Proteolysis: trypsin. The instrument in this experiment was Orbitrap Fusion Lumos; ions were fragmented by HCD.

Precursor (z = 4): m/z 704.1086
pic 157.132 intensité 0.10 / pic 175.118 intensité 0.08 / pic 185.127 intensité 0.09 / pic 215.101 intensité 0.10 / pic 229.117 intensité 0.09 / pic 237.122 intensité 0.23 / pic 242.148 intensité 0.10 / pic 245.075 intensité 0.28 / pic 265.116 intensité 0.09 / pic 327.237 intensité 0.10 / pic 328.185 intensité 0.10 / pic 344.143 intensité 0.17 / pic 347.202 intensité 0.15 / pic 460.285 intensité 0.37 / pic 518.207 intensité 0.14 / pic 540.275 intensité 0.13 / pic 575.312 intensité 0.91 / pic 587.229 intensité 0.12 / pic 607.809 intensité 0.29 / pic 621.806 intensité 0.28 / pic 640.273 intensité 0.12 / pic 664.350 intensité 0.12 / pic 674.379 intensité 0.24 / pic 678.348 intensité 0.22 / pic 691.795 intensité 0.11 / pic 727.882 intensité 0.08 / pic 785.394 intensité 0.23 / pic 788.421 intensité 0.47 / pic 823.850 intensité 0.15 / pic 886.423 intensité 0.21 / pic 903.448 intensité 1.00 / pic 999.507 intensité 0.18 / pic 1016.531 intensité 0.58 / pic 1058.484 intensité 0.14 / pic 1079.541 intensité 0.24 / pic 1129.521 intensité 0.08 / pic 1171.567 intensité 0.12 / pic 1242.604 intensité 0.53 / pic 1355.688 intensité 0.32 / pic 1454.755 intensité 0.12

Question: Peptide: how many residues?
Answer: It has 26 residues.

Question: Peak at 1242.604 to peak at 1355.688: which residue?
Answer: The gap amounts to 113.084; the matching residue is leucine or isoleucine (L/I) at residue mass 113.084.

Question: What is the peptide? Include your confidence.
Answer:
1) LAGINASHLSDYLVDEVLDNVDLATR (prob. 0.99)

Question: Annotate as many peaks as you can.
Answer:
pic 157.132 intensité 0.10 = a_2 / pic 175.118 intensité 0.08 = y_1 / pic 185.127 intensité 0.09 = b_2 / pic 215.101 intensité 0.10 = internal VD / pic 229.117 intensité 0.09 = internal EV / pic 237.122 intensité 0.23 = none / pic 242.148 intensité 0.10 = b_3 / pic 245.075 intensité 0.28 = internal DE / pic 265.116 intensité 0.09 = none / pic 327.237 intensité 0.10 = none / pic 328.185 intensité 0.10 = internal LVD / pic 344.143 intensité 0.17 = internal VDE / pic 347.202 intensité 0.15 = y_3 / pic 460.285 intensité 0.37 = y_4 / pic 518.207 intensité 0.14 = none / pic 540.275 intensité 0.13 = b_11(2+) / pic 575.312 intensité 0.91 = y_5 / pic 587.229 intensité 0.12 = none / pic 607.809 intensité 0.29 = none / pic 621.806 intensité 0.28 = b_12(2+) / pic 640.273 intensité 0.12 = none / pic 664.350 intensité 0.12 = none / pic 674.379 intensité 0.24 = y_6 / pic 678.348 intensité 0.22 = b_13(2+) / pic 691.795 intensité 0.11 = none / pic 727.882 intensité 0.08 = b_14(2+) / pic 785.394 intensité 0.23 = b_15(2+) / pic 788.421 intensité 0.47 = y_7 / pic 823.850 intensité 0.15 = none / pic 886.423 intensité 0.21 = y_8-NH3 / pic 903.448 intensité 1.00 = y_8 / pic 999.507 intensité 0.18 = y_9-NH3 / pic 1016.531 intensité 0.58 = y_9 / pic 1058.484 intensité 0.14 = none / pic 1079.541 intensité 0.24 = b_11 / pic 1129.521 intensité 0.08 = none / pic 1171.567 intensité 0.12 = none / pic 1242.604 intensité 0.53 = b_12 / pic 1355.688 intensité 0.32 = b_13 / pic 1454.755 intensité 0.12 = b_14

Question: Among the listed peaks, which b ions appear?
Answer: b2, b3, b11, b12, b13, b14 and b15.